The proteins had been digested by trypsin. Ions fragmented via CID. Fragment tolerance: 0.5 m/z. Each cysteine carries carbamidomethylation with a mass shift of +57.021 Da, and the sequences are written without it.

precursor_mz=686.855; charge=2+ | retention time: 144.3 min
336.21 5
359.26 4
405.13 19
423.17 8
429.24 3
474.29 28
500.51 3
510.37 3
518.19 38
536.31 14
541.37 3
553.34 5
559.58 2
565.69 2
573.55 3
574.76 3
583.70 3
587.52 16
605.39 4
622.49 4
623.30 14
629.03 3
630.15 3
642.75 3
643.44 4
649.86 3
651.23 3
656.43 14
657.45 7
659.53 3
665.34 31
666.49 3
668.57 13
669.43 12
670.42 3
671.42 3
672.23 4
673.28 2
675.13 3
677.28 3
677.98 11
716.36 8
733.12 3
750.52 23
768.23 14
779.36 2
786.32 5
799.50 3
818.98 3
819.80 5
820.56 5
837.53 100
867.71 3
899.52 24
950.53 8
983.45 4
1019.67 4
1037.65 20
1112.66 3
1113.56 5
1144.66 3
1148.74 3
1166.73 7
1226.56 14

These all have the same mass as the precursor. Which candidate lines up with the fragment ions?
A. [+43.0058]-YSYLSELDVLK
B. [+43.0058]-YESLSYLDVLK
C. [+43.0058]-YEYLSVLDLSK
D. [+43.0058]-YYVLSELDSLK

[+43.0058]-YESLSYLDVLK, listed as B. A count of matched b and y ions gives 11 for A, 17 for B, 5 for C and 5 for D.

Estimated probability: 90%
Matched peaks: 359.26 y3 +VLK, 474.29 y4 +D, 587.52 y5 +L, 750.52 y6 +Y, 837.53 y7 +S, 950.53 y8 +L, 1037.65 y9 +S, 1166.73 y10 +E, 336.21 b2 +[+43.0058]-YE, 423.17 b3 +S, 536.31 b4 +L, 623.30 b5 +S, 786.32 b6 +Y, 899.52 b7 +L, 1113.56 b9 +DV, 1226.56 b10 +L, 820.56 y7-NH3, 1019.67 y9-H2O, 1148.74 y10-H2O, 405.13 b3-H2O, 518.19 b4-H2O, 605.39 b5-H2O, 768.23 b6-H2O, 677.98 precursor-H2O²⁺